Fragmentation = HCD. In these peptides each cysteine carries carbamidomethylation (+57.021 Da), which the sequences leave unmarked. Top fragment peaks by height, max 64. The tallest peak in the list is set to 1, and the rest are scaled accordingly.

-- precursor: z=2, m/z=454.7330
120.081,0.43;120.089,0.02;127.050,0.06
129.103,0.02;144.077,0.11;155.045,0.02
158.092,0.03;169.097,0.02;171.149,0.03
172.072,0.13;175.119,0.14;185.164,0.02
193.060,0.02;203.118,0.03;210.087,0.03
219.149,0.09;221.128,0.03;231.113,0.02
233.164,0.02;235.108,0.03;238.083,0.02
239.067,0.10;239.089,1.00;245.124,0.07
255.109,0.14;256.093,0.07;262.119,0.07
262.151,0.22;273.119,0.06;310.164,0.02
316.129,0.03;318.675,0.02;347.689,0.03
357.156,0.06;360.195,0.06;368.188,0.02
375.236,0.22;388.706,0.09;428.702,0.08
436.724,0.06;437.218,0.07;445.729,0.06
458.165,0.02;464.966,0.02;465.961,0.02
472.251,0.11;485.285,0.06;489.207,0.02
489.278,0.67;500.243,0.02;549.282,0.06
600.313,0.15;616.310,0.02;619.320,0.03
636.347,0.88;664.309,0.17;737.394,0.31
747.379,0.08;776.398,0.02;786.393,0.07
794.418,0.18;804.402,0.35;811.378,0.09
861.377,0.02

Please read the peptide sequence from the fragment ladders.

The precursor m/z of 454.7330 at charge 2+ translates to a neutral mass of 907.451 Da.

y fragments, read from the C-terminus, starting with one water and one proton (19.018):
y1 175.119: +156.101 = R
y2 262.151: +87.032 = S
y3 375.236: +113.085 = L/I
y4 489.278: +114.042 = N
y5 636.347: +147.069 = F
y6 737.394: +101.047 = T
y7 794.418: +57.024 = G
Taking the last y ion from MH+ leaves 114.04 = N

Stepping through the b ions from the N-terminus, beginning from a proton (1.007):
b2 172.072: +171.065 = tentatively G + N, order unknown
b3 273.119: +101.047 = T

NGTFNLSR, calculated mass 907.451 Da, is the peptide that was matched. The ladders do not distinguish L from I.

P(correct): 0.99
Labelled peaks: 120.081: imm. F; 144.077: a2; 155.045: b2-NH3; 158.092: y1-NH3; 172.072: b2; 175.119: y1; 245.124: a3; 255.109: b3-H2O; 256.093: b3-NH3; 262.119: int FN; 262.151: y2; 273.119: b3; 310.164: y5-NH3^2+; 318.675: y5^2+; 360.195: y6-H2O^2+; 375.236: y3; 388.706: y7-H2O^2+; 445.729: parent-H2O^2+; 472.251: y4-NH3; 489.278: y4; 619.320: y5-NH3; 636.347: y5; 737.394: y6; 776.398: y7-H2O; 794.418: y7